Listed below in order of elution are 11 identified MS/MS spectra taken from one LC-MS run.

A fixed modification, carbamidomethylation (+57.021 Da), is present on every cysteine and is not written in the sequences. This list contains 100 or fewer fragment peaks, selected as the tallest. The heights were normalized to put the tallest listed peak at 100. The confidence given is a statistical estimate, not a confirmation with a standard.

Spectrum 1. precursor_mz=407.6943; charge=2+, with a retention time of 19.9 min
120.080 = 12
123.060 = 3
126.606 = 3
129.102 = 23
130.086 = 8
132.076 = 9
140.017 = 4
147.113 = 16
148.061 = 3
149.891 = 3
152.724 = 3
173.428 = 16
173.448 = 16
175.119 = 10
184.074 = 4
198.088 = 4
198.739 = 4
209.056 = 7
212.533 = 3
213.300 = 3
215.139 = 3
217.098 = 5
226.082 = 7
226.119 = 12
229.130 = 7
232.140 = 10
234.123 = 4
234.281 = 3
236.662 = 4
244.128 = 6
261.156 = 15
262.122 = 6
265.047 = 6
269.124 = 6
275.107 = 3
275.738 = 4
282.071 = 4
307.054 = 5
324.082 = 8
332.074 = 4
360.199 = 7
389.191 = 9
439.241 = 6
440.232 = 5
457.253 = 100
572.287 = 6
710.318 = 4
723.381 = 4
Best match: NQDPQGR 99%
Ions assigned:
175.119	y1
226.082	b2-NH3
229.130	y4^2
232.140	y2
360.199	y3
439.241	y4-H2O
440.232	y4-NH3
457.253	y4
572.287	y5

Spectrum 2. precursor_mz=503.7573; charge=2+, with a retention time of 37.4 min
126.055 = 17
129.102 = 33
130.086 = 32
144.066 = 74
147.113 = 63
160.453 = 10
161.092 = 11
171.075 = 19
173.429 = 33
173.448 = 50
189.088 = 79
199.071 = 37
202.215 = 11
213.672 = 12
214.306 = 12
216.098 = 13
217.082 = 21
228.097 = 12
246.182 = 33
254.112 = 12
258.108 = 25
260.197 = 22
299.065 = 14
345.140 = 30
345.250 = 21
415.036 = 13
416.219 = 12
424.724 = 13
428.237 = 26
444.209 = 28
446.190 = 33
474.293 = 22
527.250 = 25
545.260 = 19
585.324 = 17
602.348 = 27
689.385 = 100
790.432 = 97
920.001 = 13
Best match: DTTSQEVVK 99%
Ions assigned:
129.102	y1-H2O
130.086	y1-NH3
147.113	y1
189.088	a2
199.071	b2-H2O
216.098	SQ internal
217.082	b2
246.182	y2
258.108	QE internal
345.140	SQE internal
345.250	y3
444.209	SQEV internal
446.190	TSQE internal
474.293	y4
585.324	y5-NH3
602.348	y5
689.385	y6
790.432	y7

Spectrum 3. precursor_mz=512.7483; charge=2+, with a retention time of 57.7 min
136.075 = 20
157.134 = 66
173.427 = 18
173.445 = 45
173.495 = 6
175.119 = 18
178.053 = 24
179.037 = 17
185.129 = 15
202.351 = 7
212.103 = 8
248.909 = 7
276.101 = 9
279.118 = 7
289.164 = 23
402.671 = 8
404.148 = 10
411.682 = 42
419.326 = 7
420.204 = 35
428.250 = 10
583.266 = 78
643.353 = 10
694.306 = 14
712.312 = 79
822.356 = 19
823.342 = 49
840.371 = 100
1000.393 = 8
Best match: ALQEYMNR 99%
Ions assigned:
136.075	imm Y
157.134	a2
175.119	y1
185.129	b2
289.164	y2
411.682	y6-H2O^2
420.204	y3
583.266	y4
694.306	y5-H2O
712.312	y5
822.356	y6-H2O
823.342	y6-NH3
840.371	y6

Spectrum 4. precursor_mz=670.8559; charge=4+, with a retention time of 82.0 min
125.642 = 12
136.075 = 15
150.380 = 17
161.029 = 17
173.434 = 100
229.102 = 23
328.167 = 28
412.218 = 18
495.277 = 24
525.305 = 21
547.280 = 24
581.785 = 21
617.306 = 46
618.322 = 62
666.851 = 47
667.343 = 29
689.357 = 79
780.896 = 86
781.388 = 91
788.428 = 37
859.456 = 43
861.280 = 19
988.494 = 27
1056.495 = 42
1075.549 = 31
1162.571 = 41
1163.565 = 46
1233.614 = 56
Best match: LPEGKPVQVATPMVASSEAVAAEKDR 90%
Ions assigned:
229.102	PM internal
328.167	PMV internal
412.218	PEGK internal
525.305	b5
547.280	y4
581.785	y11^2
617.306	y12^2
618.322	y5
666.851	y13^2
689.357	y6
780.896	y15^2
788.428	y7
859.456	y8
988.494	y9
1075.549	y10
1162.571	y11
1163.565	y11 M+1
1233.614	y12

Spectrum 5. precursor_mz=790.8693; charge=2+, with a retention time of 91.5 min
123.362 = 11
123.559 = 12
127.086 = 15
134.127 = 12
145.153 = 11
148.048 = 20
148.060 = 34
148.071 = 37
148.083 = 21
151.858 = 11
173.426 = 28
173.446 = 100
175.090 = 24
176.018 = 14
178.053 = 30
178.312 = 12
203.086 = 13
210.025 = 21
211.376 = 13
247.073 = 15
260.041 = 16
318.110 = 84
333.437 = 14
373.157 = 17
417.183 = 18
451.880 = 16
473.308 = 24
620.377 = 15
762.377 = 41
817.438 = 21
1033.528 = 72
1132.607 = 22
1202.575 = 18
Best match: AMDMVTDTQDNLVK 90%
Ions assigned:
175.090	a2
203.086	b2
318.110	b3
473.308	y4
817.438	y7
1033.528	y9
1132.607	y10

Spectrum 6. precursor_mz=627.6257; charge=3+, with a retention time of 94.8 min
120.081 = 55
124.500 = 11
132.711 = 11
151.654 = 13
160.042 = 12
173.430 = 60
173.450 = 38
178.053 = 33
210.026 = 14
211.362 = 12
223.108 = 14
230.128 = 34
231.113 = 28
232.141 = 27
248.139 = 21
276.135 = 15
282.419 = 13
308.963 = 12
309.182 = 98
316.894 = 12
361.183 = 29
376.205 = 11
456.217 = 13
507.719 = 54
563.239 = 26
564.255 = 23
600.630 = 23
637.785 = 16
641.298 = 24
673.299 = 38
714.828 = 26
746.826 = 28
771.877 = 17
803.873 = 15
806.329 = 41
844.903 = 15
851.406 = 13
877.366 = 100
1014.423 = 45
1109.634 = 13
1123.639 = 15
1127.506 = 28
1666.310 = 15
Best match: QFLFAM(+15.99)LHAQDSDEGR 99%
Ions assigned:
120.081	imm F
232.141	y2
248.139	a2
276.135	b2
361.183	y3
507.719	y9^2
563.239	y5
564.255	y10^2
637.785	y11^2
641.298	y12-CH4SO^2
673.299	y12^2
714.828	y13-CH4SO^2
746.826	y13^2
806.329	y7
877.366	y8
1014.423	y9
1127.506	y10

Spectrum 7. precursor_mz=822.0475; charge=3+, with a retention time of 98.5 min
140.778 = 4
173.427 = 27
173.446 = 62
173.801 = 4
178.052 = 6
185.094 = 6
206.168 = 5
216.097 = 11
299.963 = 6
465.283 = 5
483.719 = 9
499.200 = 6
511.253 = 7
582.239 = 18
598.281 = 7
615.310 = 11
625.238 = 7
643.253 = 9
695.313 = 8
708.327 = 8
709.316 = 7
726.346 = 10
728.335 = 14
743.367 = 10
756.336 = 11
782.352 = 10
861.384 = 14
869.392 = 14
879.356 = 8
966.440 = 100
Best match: NTATNLQPSGPCSGLPSSIGSMCK 90%
Ions assigned:
185.094	PS internal
216.097	b2
483.719	y9^2
582.239	y5
598.281	b6-NH3
615.310	b6
695.313	y6
726.346	b7-NH3
743.367	b7
782.352	y7
861.384	y17^2
869.392	y8
966.440	y9

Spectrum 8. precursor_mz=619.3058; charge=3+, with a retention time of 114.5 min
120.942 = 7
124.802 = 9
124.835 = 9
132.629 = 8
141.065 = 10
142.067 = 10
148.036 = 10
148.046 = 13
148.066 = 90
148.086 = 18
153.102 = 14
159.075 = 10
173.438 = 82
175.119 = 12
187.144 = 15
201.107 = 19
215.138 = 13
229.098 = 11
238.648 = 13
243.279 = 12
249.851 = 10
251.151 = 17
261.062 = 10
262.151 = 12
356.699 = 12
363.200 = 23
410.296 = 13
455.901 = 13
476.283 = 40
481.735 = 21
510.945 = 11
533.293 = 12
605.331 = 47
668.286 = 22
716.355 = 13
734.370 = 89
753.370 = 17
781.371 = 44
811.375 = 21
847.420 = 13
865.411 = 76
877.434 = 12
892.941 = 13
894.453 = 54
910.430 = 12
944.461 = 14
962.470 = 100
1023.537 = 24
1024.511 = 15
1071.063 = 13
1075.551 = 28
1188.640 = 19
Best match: ADMNVHLLPMEELTSR 99%
Ions assigned:
159.075	a2
175.119	y1
187.144	LT-CO internal
215.138	LT internal
238.648	y4^2
251.151	HL internal
262.151	y2
363.200	y3
476.283	y4
481.735	y8^2
605.331	y5
668.286	b6
716.355	y6-H2O
734.370	y6
753.370	a7
781.371	b7
865.411	y7
877.434	b8-NH3
892.941	y15^2
894.453	b8
944.461	y8-H2O
962.470	y8
1075.551	y9
1188.640	y10

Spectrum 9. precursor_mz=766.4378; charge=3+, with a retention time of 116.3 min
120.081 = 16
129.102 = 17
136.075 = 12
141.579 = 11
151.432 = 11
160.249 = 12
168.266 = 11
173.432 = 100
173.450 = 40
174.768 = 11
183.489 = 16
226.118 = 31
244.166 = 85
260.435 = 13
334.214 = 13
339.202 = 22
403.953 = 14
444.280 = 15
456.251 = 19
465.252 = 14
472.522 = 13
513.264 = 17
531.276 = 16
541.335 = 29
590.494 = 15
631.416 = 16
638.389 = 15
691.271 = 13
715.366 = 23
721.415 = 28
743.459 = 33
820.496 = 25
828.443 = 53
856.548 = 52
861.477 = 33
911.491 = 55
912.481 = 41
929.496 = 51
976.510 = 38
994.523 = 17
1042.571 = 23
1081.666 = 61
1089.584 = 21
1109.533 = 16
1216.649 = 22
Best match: KLDSSPSLTLSSPQISLVTVPK 90%
Ions assigned:
129.102	y1-H2O
226.118	PQ internal
244.166	y2
339.202	b3-H2O
444.280	y4
456.251	b9-H2O^2
465.252	b9^2
513.264	b5-H2O
531.276	b5
541.335	y10^2
638.389	PQISLV internal
715.366	b7
743.459	y7
828.443	b8
856.548	y8
911.491	b9-H2O
912.481	b9-NH3
929.496	b9
1042.571	b10
1081.666	y10
1216.649	b12

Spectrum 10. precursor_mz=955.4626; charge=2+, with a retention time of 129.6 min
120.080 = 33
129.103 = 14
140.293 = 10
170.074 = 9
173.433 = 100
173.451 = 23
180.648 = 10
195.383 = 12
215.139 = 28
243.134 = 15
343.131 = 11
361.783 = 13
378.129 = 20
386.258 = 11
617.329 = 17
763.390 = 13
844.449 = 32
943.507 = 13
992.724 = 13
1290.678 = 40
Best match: ELFDDPSYVNIQNLDK 90%
Ions assigned:
120.080	imm F
129.103	y1-H2O
215.139	a2
243.134	b2
378.129	FDD internal
617.329	y5
844.449	y7
943.507	y8
1290.678	y11

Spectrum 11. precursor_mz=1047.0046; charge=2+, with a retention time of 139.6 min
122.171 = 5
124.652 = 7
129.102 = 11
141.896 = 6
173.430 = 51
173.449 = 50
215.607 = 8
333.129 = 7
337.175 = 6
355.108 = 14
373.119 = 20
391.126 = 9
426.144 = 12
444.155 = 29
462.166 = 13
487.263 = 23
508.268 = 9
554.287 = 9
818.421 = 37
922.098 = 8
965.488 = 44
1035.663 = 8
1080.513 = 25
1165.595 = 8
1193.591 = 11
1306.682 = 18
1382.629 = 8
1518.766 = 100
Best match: ECTALPDLIDFPSFPSQR 99%
Ions assigned:
373.119	b3-H2O
391.126	b3
444.155	b4-H2O
462.166	b4
487.263	y4
554.287	PDLID internal
818.421	y7
965.488	y8
1080.513	y9
1193.591	y10
1306.682	y11
1518.766	y13

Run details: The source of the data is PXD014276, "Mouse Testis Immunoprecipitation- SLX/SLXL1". Organism of origin: Mus musculus. Experimental condition: material: testis lysate; treatment: SLX/SLXL1 antibody immunoprecipitation. Peptides were generated by digestion with trypsin. Fragmentation used: HCD.